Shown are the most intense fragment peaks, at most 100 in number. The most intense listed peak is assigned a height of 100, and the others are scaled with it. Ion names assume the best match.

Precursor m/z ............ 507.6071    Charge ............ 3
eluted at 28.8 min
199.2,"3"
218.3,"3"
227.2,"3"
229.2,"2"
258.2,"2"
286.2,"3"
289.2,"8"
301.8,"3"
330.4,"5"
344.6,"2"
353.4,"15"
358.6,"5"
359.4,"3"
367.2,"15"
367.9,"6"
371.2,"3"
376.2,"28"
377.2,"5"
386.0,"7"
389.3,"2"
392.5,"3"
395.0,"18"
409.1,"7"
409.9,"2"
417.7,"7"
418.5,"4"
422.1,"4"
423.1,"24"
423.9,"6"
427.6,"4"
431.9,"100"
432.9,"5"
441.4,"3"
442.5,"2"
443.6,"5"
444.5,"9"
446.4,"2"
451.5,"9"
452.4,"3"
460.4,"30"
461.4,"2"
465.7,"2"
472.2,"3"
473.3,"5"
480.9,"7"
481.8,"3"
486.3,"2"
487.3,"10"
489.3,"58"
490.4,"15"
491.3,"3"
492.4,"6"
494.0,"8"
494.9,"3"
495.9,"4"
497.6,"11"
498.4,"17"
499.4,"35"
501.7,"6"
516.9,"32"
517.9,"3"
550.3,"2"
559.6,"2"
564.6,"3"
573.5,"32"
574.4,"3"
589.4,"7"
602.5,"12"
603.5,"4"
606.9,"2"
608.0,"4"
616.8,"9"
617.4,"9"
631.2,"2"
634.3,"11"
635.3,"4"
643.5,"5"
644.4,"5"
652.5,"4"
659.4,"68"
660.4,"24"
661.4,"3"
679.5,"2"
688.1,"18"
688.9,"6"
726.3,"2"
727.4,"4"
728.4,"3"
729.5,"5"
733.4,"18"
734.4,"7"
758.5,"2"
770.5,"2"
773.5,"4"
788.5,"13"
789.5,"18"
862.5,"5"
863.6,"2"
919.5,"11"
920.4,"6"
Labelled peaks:
* 431.9 = b8^2
* 659.4 = y7
* 489.3 = y5
* 573.5 = b11^2
* 516.9 = b10^2
* 460.4 = b9^2
* 376.2 = y4
* 660.4 = y7 iso1
* 688.1 = b14^2
* 733.4 = b7
* 395.0 = y8^2
* 490.4 = y5 iso1
* 367.2 = b7^2
* 788.5 = y8
* 602.5 = y6
* 919.5 = b9
* 634.3 = b6
* 451.5 = b9-H2O^2
* 444.5 = y9^2
* 616.8 = b12^2
* 289.2 = y3
* 734.4 = b7 iso1
* 920.4 = b9 iso1
* 862.5 = b8
* 377.2 = y4 iso1
* 603.5 = y6 iso1
* 635.3 = b6 iso1
* 218.3 = y2
* 550.3 = y11^2
* 606.9 = y12^2
* 863.6 = b8 iso1
Top hit: NGHIPDVEGIISAAK
Estimated probability: 99%
PTMs: none; Chemical formula: C66H109N19O22; Matched intensity: 61%; Source protein: Histidinol-phosphate aminotransferase (hisC, A0ABT5USQ0); Position in protein: 130-144; Stretches of unproven order: N1-H3, P5-D6

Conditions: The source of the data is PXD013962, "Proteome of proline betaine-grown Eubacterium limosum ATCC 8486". The sample was prepared from Eubacterium limosum. Protease used: trypsin. These spectra were measured on Orbitrap Fusion. The fragment scans are low resolution (about ±0.5 m/z).